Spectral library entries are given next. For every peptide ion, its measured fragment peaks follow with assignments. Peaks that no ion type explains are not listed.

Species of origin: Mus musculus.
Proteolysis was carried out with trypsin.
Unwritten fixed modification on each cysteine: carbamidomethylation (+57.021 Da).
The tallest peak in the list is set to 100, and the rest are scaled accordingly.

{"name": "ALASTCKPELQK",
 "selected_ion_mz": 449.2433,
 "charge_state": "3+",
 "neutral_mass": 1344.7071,
 "peaks": [[101.07, 6, "imm. Q"], [129.10, 100, "y1-H2O"], [130.09, 16, "y1-NH3"], [133.04, 10, "imm. C(cam)"], [147.11, 28, "y1"], [157.13, 81, "a2"], [185.13, 27, "b2"], [257.16, 5, "y2-H2O"], [258.14, 7, "y2-NH3"], [275.17, 4, "y2"], [358.18, 9, "b7-NH3++"], [388.25, 4, "y3"], [451.74, 8, "y7++"], [502.26, 9, "y8++"], [545.78, 16, "y9++"], [572.79, 4, "y10-NH3++"], [581.30, 23, "y10++"], [597.33, 5, "y5-NH3"], [614.35, 26, "y5"], [742.44, 11, "y6"], [902.47, 6, "y7"]]}
Probability: 0.99